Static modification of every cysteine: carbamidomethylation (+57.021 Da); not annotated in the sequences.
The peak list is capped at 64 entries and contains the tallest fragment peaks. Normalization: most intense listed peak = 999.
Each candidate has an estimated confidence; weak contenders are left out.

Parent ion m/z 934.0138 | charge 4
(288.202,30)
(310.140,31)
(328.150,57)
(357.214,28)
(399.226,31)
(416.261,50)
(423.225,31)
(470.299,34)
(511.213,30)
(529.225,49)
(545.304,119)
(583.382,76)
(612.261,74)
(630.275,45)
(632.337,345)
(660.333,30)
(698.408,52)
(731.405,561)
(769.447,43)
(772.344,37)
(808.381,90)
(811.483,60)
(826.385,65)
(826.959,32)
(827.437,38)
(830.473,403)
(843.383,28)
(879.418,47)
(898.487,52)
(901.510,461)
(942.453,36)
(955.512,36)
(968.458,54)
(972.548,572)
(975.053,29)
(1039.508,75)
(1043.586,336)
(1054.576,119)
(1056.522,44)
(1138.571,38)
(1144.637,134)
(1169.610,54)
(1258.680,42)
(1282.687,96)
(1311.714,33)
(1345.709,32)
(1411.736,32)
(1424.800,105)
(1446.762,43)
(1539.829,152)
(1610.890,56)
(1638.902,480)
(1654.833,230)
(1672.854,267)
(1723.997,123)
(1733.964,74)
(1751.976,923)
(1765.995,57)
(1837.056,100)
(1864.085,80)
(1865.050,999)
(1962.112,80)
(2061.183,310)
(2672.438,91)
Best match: VKEILGEEGVKEIDVIIPVPETSNTAAAVVSEQLR
Confidence: very strong
Close rivals: none
Theoretical neutral mass: 3732.0197 Da
Explained intensity: 84%
Bond coverage: 28 of 34
Precursor neutral mass: 3732.026 Da
Residues the ladder does not order: V1-E3, G6-E7, K11-E12, P20-E21, L34-R35
Ion assignments:
(288.202,30) "y2"
(310.140,31) "internal-PET-H2O"
(328.150,57) "internal-PET"
(357.214,28) "b3"
(399.226,31) "unassigned"
(416.261,50) "y3"
(423.225,31) "internal-PVPE"
(470.299,34) "b4"
(511.213,30) "unassigned"
(529.225,49) "internal-PETSN"
(545.304,119) "y4"
(583.382,76) "b5"
(612.261,74) "unassigned"
(630.275,45) "internal-PETSNT"
(632.337,345) "y5"
(660.333,30) "unassigned"
(698.408,52) "unassigned"
(731.405,561) "y6"
(769.447,43) "b7"
(772.344,37) "unassigned"
(808.381,90) "unassigned"
(811.483,60) "unassigned"
(826.385,65) "unassigned"
(826.959,32) "unassigned"
(827.437,38) "unassigned"
(830.473,403) "y7"
(843.383,28) "unassigned"
(879.418,47) "unassigned"
(898.487,52) "b8"
(901.510,461) "y8"
(942.453,36) "unassigned"
(955.512,36) "b9"
(968.458,54) "unassigned"
(972.548,572) "y9"
(975.053,29) "unassigned"
(1039.508,75) "unassigned"
(1043.586,336) "y10"
(1054.576,119) "b10"
(1056.522,44) "unassigned"
(1138.571,38) "unassigned"
(1144.637,134) "y11"
(1169.610,54) "unassigned"
(1258.680,42) "y12"
(1282.687,96) "unassigned"
(1311.714,33) "b12"
(1345.709,32) "y13"
(1411.736,32) "unassigned"
(1424.800,105) "b13"
(1446.762,43) "y14"
(1539.829,152) "b14"
(1610.890,56) "a15"
(1638.902,480) "b15"
(1654.833,230) "y16-H2O"
(1672.854,267) "y16"
(1723.997,123) "unassigned"
(1733.964,74) "b16-H2O"
(1751.976,923) "b16"
(1765.995,57) "unassigned"
(1837.056,100) "unassigned"
(1864.085,80) "unassigned"
(1865.050,999) "b17"
(1962.112,80) "b18"
(2061.183,310) "b19"
(2672.438,91) "b25-H2O"

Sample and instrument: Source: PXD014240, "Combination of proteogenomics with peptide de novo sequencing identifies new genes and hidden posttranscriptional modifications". Sample organism: Sordaria macrospora. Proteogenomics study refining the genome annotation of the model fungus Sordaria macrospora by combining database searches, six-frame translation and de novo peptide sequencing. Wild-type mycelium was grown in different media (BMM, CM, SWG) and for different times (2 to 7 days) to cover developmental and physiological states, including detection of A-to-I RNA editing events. Conditions of this sample: strain: R19027 (wild type); genotype: wild type; genome: PRJNA391581; material: mycelium; time: 7 days; medium: BMM liquid medium; method: trypsin digestion, pH 8. Peptides were produced with trypsin as the protease.